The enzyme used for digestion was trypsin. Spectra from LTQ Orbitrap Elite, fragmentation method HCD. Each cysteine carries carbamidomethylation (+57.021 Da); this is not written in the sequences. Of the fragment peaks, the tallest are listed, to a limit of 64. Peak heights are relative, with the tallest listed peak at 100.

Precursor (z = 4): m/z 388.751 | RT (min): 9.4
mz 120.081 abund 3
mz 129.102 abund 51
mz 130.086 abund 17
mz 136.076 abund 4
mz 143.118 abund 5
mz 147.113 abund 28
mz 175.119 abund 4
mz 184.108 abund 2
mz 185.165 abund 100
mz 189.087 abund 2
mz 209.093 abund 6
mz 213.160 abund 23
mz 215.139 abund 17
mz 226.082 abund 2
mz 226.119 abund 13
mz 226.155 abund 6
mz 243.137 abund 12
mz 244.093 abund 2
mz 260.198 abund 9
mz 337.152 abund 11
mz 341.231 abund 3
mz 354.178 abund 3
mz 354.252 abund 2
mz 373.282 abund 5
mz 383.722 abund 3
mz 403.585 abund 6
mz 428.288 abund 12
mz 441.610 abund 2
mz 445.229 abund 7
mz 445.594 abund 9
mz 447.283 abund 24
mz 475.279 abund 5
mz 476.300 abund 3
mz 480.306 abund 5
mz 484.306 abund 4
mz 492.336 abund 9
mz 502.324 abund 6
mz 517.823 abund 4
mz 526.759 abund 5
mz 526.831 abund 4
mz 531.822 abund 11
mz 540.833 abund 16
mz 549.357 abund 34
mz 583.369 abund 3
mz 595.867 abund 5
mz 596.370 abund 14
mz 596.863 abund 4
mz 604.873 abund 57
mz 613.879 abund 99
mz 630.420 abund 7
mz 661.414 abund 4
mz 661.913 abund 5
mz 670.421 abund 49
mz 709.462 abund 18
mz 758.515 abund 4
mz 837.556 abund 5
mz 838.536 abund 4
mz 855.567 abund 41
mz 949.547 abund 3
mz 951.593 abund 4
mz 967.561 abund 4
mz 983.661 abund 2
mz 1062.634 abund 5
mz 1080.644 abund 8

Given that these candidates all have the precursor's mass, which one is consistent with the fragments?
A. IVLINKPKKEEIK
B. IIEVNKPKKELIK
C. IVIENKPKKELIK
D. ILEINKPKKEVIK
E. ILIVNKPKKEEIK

C; IVIENKPKKELIK. Counting the matched b and y ions gives 8 for A, 12 for B, 16 for C, 3 for D and 4 for E.

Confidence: confident, 99%
What each peak is:
- 129.10: y1-H2O
- 130.09: y1-NH3
- 147.11: y1
- 185.17: a2
- 213.16: b2
- 226.08: internal EN-H2O
- 226.16: internal KP
- 244.09: internal EN
- 260.20: y2
- 354.25: internal KPK
- 373.28: y3
- 428.29: y7++
- 447.28: y11+++
- 480.31: y12+++
- 492.34: y8++
- 502.32: y4
- 549.36: y9++
- 604.87: y10-H2O++
- 613.88: y10++
- 630.42: y5
- 661.41: y11-H2O++
- 661.91: y11-NH3++
- 670.42: y11++
- 709.46: internal PKKELI
- 758.52: y6
- 837.56: y7-H2O
- 838.54: y7-NH3
- 855.57: y7
- 983.66: y8